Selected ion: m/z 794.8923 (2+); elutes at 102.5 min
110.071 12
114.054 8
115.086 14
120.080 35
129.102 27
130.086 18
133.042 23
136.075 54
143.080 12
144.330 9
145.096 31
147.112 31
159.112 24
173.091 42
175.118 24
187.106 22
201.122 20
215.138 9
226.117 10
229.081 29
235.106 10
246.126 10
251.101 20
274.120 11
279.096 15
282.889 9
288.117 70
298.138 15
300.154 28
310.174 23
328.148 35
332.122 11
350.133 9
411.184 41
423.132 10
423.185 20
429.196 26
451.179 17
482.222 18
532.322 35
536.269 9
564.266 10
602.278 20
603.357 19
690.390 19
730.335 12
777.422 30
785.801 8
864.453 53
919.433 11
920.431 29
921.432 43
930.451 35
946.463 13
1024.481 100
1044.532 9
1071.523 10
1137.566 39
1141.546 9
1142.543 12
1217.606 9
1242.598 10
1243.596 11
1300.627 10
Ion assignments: y1 +K (147.112) | y1-18 (129.102) | y1-17 (130.086) | imm Y (136.075)
Rank 1: KGALYM(+15.99)ISDASGTMK - unlikely, 35%; or EPTGEKTNNGIHYK as its M+1 isotope - unlikely, 20%; or KGALYMISDASGTM(+15.99)K - unlikely, 10%

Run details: Taxonomy: Sparus aurata. Conditions of this sample: material: skin mucus; treatment: repeated net-handling. The peptides result from digestion with trypsin. For these measurements the instrument was Q Exactive.